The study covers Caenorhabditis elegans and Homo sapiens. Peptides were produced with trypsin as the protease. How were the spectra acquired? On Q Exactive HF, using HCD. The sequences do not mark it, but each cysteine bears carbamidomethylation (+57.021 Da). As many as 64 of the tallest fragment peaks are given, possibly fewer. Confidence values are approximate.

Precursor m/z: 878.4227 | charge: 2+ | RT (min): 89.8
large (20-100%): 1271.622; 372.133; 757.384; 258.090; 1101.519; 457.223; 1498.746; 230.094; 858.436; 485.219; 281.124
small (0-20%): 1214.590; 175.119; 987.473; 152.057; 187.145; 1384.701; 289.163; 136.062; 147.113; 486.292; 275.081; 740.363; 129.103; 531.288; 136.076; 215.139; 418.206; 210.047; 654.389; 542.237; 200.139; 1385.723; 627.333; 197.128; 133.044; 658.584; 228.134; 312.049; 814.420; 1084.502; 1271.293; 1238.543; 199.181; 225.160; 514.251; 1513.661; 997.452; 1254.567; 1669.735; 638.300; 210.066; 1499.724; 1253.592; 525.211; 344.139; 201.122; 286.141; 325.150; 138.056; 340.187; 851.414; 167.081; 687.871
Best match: PCNIGLNETPEIENR
Confidence: confident
PTMs: only the fixed ones
Monoisotopic mass: 1754.8257 Da
Error: +2.9 ppm
Explained intensity: 68%
Cleavages seen: 12 of 14
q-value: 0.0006
Observed mass: 1754.831 Da
Peptide ends: one end was not made by the enzyme
Order taken from the database: P1-C2, P10-E11
Peaks accounted for:
175.12 y1
289.16 y2
418.21 y3
531.29 y4
757.38 y6
858.44 y7
987.47 y8
1101.52 y9
1214.59 y10
1271.62 y11
1384.70 y12
1498.75 y13
258.09 b2
372.13 b3
485.22 b4
542.24 b5
740.36 y6-NH3
1084.50 y9-NH3
1253.59 y11-H2O
525.21 b5-NH3
638.30 b6-NH3
230.09 a2
344.14 a3
457.22 a4
200.14 internal-NI-CO
228.13 internal-NI
275.08 internal-CN
340.19 internal-PEI
133.04 imm C(cam)